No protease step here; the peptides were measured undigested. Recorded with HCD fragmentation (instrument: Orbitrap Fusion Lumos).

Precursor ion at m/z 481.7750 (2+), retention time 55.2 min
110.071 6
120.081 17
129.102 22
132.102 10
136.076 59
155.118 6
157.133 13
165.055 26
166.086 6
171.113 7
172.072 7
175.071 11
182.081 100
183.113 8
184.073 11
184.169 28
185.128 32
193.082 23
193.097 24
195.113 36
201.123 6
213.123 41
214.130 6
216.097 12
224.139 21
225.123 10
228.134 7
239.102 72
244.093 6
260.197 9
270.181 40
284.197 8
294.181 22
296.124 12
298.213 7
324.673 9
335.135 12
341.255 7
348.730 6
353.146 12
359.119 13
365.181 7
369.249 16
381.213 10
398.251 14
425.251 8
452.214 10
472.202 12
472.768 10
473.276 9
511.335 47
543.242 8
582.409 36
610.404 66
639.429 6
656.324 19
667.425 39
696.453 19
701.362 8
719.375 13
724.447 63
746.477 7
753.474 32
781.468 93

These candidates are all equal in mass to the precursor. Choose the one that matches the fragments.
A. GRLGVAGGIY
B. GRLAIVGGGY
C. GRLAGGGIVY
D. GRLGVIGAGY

Answer: B

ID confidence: confident
Marked peaks: 136.076 (Y immonium), 157.133 (LA-28 internal), 172.072 (GGG internal), 182.081 (y1), 185.128 (LA internal), 214.130 (b2), 239.102 (y2), 270.181 (IVG internal), 284.197 (AIV internal), 296.124 (y3), 298.213 (LAI internal), 335.135 (y4-18), 353.146 (y4), 398.251 (b4), 452.214 (y5), 472.768 (parent-18^2), 511.335 (b5), 582.409 (a6), 610.404 (b6), 639.429 (a7), 667.425 (b7), 696.453 (a8), 724.447 (b8), 753.474 (a9), 781.468 (b9)